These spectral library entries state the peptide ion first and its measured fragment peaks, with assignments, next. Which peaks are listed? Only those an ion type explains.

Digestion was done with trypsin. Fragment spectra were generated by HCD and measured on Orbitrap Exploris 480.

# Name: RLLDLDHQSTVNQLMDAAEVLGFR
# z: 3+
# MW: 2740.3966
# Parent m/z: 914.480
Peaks
120.081   32% immonium F,
492.299   20% y4,
496.269   26% b8^2+,
498.311   23% b4,
539.793   21% b9^2+,
581.305   26% b10-H2O^2+,
581.808   31% b10-NH3^2+,
590.312   30% b10^2+,
591.366   16% y5,
630.844   28% b11-H2O^2+,
696.869   46% b12^2+,
720.410   21% y6,
726.420   32% b6,
760.899   100% b13^2+,
791.446   24% y7,
817.440   28% b14^2+,
817.941   51% b14^2+ 13C,
862.483   52% y8,
908.805   29% prec-NH3^3+,
977.513   60% y9,
991.528   18% b8,
1108.552   70% y10,
1221.634   38% y11,
1463.751   25% y13,
1464.761   25% y13 13C
$$$$
Estimated probability: 0.99